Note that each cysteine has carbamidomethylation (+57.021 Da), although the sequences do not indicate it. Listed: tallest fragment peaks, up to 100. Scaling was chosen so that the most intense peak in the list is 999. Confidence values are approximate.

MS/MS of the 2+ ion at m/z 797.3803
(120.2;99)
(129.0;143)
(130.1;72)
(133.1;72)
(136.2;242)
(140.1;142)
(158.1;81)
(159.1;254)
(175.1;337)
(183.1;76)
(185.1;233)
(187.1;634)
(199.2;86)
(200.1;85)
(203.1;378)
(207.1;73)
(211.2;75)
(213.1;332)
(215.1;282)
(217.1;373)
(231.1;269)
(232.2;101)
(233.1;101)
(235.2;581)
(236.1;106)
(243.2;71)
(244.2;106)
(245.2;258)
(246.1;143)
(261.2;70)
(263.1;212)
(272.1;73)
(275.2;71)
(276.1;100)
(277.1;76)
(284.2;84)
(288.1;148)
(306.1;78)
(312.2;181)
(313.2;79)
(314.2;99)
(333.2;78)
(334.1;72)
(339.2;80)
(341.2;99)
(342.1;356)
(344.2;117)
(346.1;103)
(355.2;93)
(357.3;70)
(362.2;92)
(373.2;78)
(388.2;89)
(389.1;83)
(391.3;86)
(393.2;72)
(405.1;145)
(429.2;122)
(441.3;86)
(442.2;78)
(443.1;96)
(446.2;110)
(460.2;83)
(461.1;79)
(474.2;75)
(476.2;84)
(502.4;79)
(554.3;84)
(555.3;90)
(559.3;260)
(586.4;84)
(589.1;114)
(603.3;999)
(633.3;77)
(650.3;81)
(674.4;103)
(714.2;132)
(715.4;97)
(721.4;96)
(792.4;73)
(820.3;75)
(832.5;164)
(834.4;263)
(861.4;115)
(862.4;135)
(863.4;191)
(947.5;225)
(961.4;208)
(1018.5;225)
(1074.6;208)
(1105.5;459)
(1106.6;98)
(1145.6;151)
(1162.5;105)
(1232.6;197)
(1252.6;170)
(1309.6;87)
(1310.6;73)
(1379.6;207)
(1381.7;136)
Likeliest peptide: PDEFSALCDLLGTR
Assignment confidence: 99%
Elemental formula: C68H108N18O24S
Theoretical neutral mass: 1592.7505 Da
Bond coverage: 12 of 13
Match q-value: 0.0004
Ions assigned: {"175.1": "y1", "276.1": "y2", "333.2": "y3", "446.2": "y4", "559.3": "y5", "674.4": "y6", "834.4": "y7", "947.5": "y8", "474.2": "y8^2", "1018.5": "y9", "1105.5": "y10", "1252.6": "y11", "1381.7": "y12", "213.1": "b2", "342.1": "b3", "158.1": "y1-17", "429.2": "y4-17", "185.1": "a2", "314.2": "a3", "120.2": "imm F", "1106.6": "y10 M+1"}

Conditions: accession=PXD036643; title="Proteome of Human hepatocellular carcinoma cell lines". In terms of species, the sample is from Homo sapiens. Experimental condition: run type: fraction series; strain: HCCLM3; material: cultured cells; health: hepatocellular carcinoma; medium: DMEM with 10% fetal bovine serum; extract: whole-cell lysate tryptic peptides, high-pH reversed-phase fractionated; fraction: 5. Digestion of the proteins employed trypsin. Spectra from Q Exactive HF, fragmentation method HCD. MS2 resolution: low (0.5 m/z tolerance).